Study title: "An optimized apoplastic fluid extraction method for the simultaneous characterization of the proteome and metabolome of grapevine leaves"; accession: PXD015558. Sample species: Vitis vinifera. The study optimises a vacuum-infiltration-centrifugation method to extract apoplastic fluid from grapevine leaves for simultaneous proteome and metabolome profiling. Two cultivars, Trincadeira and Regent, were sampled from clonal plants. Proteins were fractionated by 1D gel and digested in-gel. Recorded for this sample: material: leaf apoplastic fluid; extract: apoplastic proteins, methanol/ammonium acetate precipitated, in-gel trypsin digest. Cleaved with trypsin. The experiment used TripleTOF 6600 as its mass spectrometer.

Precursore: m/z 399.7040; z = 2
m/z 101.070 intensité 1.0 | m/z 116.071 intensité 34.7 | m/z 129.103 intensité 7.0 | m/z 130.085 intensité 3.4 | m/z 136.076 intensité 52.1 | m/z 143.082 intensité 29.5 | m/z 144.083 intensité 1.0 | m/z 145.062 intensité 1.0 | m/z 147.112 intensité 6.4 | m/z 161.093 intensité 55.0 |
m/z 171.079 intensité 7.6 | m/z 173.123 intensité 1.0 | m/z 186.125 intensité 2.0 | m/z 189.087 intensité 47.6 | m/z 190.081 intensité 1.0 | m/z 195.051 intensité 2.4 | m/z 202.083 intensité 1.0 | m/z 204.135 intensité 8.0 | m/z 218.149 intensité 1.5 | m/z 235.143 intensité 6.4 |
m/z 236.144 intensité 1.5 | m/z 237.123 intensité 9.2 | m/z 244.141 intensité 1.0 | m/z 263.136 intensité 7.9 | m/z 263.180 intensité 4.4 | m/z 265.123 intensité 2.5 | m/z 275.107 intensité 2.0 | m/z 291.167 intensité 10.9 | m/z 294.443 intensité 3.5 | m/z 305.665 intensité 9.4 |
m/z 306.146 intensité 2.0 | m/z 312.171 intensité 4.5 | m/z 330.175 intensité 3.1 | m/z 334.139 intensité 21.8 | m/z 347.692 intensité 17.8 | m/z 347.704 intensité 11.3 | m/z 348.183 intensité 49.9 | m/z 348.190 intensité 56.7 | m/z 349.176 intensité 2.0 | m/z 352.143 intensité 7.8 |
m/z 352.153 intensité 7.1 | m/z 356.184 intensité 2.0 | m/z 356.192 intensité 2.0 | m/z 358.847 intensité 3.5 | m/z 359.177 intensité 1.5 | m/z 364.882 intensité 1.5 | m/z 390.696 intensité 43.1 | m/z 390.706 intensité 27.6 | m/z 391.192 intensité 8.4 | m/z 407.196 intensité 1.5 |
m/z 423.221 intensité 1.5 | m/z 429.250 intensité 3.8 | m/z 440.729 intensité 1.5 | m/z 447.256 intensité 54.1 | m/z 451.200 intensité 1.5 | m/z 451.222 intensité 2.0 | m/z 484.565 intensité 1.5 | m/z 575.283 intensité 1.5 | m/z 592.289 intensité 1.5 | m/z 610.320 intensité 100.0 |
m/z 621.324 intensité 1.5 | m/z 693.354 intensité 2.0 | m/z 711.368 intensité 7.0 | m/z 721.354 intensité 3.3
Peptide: STYVGSGK
Estimated confidence: 99%
Molecular formula: C34H55N9O13
Calculated mass: 797.3919 Da
Mass error: +1.9 ppm
Cleavages seen: 7 of 7
Residues the ladder does not order: none
Ion assignments: 610.32 -> y6; 348.19 -> y4; 161.09 -> a2; 447.26 -> y5; 136.08 -> Y immonium; 189.09 -> b2; 390.70 -> parent-H2O²⁺; 334.14 -> b3-H2O; 291.17 -> y3; 305.67 -> y6²⁺; 237.12 -> internal-TY-CO; 391.19 -> parent-NH3²⁺; 204.14 -> y2; 263.14 -> internal-YV; 171.08 -> b2-H2O; 352.15 -> b3; 711.37 -> y7; 129.10 -> y1-H2O; 147.11 -> y1; 235.14 -> internal-YV-CO; 429.25 -> y5-H2O; 130.09 -> y1-NH3; 330.18 -> y4-H2O; 265.12 -> internal-TY; 186.13 -> y2-H2O; 356.18 -> y7²⁺; 451.22 -> b4; 693.35 -> y7-H2O; 236.14 -> internal-YV-CO M+1; 407.20 -> internal-YVGS; 423.22 -> a4; 145.06 -> internal-GS; 202.08 -> internal-GSG